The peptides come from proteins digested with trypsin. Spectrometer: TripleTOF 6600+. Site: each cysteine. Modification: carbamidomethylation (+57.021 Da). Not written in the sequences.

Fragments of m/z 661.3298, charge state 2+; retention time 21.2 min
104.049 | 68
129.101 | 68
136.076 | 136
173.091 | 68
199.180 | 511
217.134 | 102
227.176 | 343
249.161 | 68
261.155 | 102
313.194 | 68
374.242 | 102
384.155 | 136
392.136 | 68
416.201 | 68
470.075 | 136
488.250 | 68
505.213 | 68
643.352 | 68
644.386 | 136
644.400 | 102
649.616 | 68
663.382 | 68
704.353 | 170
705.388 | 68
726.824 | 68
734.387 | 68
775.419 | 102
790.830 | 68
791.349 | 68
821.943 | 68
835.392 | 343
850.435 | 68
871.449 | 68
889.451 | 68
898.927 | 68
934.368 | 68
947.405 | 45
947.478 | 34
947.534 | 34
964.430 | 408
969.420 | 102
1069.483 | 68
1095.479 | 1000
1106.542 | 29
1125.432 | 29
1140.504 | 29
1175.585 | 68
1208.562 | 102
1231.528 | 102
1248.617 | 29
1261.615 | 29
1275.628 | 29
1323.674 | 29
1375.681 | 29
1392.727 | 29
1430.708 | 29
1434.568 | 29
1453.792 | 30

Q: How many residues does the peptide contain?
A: Residues: 11.

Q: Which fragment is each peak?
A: 129.101 y1-H2O, 199.180 a2, 227.176 b2, 261.155 y2, 374.242 y3, 505.213 internal LMEM, 704.353 y6, 835.392 y7, 947.405 y8-NH3, 964.430 y8, 1095.479 y9, 1208.562 y10

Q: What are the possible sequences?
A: LLMEMDSQLNK (99%)

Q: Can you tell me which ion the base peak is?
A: That peak, m/z 1095.479, is y9: the last 9 residues (MEMDSQLNK), charge 1+.